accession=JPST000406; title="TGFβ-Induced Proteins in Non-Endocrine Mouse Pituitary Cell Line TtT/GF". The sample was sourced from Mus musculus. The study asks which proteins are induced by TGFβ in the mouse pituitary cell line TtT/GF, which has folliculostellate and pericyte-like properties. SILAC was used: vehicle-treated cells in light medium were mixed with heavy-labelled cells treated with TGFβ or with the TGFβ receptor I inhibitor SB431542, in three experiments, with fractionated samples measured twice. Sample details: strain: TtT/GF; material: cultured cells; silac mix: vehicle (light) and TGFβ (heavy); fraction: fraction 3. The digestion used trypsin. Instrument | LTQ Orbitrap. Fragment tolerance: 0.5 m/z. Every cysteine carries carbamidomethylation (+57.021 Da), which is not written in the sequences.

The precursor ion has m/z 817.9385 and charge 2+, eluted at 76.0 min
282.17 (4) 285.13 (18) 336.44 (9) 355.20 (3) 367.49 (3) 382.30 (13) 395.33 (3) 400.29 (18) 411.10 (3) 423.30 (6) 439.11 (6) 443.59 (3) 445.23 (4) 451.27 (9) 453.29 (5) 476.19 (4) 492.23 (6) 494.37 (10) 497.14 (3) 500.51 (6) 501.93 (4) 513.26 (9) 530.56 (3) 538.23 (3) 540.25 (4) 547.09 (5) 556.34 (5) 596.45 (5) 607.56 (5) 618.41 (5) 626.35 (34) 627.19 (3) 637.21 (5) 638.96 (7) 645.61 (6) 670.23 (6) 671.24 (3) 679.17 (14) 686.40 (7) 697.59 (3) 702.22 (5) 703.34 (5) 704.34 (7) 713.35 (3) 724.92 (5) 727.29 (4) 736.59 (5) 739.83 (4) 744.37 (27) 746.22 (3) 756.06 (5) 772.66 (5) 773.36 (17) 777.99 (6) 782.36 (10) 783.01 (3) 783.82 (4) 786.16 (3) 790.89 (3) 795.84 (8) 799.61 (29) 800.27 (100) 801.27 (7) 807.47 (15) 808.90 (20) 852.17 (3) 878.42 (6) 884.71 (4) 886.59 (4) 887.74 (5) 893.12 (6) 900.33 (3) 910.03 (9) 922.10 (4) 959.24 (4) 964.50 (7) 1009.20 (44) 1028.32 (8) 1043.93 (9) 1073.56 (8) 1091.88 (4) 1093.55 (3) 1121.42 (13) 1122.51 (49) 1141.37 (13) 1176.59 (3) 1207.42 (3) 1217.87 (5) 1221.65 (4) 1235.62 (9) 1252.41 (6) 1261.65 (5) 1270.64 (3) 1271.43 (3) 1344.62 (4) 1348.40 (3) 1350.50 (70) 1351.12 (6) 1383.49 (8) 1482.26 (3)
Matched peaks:
* 494.37 = y4+
* 607.56 = y5+
* 736.59 = y6+
* 807.47 = y7+
* 1009.20 = y9+
* 1122.51 = y10+
* 1235.62 = y11+
* 1350.50 = y12+
* 744.37 = y13++
* 285.13 = b2+
* 400.29 = b3+
* 513.26 = b4+
* 626.35 = b5+
* 713.35 = b6+
* 1028.32 = b9+
* 1141.37 = b10+
* 1270.64 = b11+
* 1383.49 = b12+
* 382.30 = b3-H2O+
* 808.90 = precursor-H2O++
* 627.19 = b5+ 13C
Best candidate: FHDIISDAEIEIVK[Label:13C(6)]
Posterior probability: 0.99
Formula: C68[13C]6H117N17O24
Theoretical neutral mass: 1633.8659 Da
Matched intensity: 42%
From protein: Prolyl 4-hydroxylase subunit alpha-1 (P4ha1, Q60715)
Neutral mass: 1633.862 Da
Order not shown by the fragments: V13-K14